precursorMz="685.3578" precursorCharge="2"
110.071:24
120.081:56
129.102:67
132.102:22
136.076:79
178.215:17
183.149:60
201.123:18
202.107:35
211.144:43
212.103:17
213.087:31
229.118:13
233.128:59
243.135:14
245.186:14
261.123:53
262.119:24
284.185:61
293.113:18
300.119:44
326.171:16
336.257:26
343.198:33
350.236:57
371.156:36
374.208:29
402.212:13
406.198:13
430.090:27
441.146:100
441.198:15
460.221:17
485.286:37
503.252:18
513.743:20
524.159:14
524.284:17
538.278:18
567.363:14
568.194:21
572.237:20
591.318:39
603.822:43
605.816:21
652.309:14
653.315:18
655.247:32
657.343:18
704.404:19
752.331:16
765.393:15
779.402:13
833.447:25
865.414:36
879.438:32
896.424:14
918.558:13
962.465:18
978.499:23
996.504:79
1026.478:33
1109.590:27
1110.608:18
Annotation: 132.102 [y1 +L]; 245.186 [y2 +L]; 591.318 [y5 +KDC]; 704.404 [y6 +I]; 833.447 [y7 +E]; 996.504 [y8 +Y]; 1109.590 [y9 +I]; 603.822 [y10^2+ +P]; 261.123 [b2 +YP]; 374.208 [b3 +I]; 779.402 [b6 +YEI]; 978.499 [y8-18]; 503.252 [b8-17^2+]; 233.128 [a2]; 406.198 [int. IYE]; 460.221 [int. IKDC]; 136.076 [imm Y]
Suggested sequence: YPIYEIKDCLL
Estimated probability: 99%
Calculated mass: 1368.6999 Da; Precursor mass error: +0.8 ppm; Matched intensity: 30%; Bond coverage: 8 of 10; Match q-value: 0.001; Source protein: Membrane-spanning 4-domains subfamily A member 7 (MS4A7, Q9GZW8); Protein positions: 166-176; Residues whose order the peaks leave open: K7-C9

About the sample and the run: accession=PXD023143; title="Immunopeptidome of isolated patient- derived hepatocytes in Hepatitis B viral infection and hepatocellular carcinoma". Sample origin: Homo sapiens. The sample: extract: HLA-I bound peptides (immunoprecipitation). No digest: the peptides were measured without adding a protease. Note that the data were acquired on Orbitrap Fusion Lumos with HCD fragmentation.